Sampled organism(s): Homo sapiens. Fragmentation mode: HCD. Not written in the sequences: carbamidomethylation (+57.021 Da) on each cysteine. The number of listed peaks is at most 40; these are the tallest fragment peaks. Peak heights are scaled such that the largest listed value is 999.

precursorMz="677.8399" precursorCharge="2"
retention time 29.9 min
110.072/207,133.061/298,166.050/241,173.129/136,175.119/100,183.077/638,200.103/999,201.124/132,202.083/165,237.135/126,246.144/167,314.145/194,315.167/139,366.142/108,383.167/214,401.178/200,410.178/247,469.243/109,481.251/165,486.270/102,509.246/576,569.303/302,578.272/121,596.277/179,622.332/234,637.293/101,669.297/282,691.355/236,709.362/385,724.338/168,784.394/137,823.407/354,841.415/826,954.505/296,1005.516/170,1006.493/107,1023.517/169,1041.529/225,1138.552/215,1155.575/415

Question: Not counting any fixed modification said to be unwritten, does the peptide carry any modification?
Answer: None.

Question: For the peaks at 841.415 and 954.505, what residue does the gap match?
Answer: For a gap of 113.090, the match is leucine or isoleucine (L/I), with residue mass 113.084.

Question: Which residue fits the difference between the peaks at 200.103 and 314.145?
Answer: The gap equals 114.042 and corresponds to asparagine (N), which has a residue mass of 114.043.

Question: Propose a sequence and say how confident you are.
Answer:
#1 AQNSLGSQHVSLN, probability 99%

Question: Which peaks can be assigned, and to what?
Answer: 110.072 = Imm-H; 133.061 = y1; 173.129 = SL-CO internal; 183.077 = b2-NH3; 200.103 = b2; 201.124 = SL internal; 202.083 = NS internal; 237.135 = HV internal; 246.144 = y2; 314.145 = b3; 315.167 = y3-H2O; 383.167 = b4-H2O; 401.178 = b4; 410.178 = GSQH internal; 469.243 = y9-NH3++; 569.303 = y5; 784.394 = y7; 823.407 = y8-H2O; 841.415 = y8; 954.505 = y9; 1023.517 = y10-H2O; 1041.529 = y10; 1138.552 = y11-NH3; 1155.575 = y11